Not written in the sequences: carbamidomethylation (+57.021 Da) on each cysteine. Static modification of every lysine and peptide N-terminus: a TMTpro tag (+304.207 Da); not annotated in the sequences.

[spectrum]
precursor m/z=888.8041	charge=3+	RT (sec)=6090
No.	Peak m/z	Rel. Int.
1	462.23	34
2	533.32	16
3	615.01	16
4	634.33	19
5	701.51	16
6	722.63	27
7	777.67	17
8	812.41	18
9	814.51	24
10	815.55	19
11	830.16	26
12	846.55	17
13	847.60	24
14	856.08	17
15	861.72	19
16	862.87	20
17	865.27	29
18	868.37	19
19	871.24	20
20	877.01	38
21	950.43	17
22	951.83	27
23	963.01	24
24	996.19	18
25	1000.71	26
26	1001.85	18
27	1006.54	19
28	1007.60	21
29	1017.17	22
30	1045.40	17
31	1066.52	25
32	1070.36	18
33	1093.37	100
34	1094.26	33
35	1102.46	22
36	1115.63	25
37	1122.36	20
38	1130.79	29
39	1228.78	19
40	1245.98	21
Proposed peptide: ALLVLWDINTQSNEETAGMVR 0.99
Calculated monoisotopic mass: 2663.3913 Da
Intensity explained: 51%
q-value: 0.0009
Peak identities: y4 (462.23), y5 (533.32), y6 (634.33), b4 (701.51), b10++ (722.63), b11-H2O++ (777.67), b5 (814.51), b12++ (830.16), b14++ (951.83), b6 (1000.71), b6 13C (1001.85), y9 (1006.54), b16++ (1066.52), y10 or b17-H2O++ (1093.37), b7 (1115.63), b18++ (1130.79), b8 (1228.78), b20++ (1245.98)

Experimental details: Source organism: Homo sapiens. Protease: trypsin. The peptide ions were fragmented by CID; the mass spectrometer was Orbitrap Eclipse. Expect fragment mass errors of up to 0.5 m/z.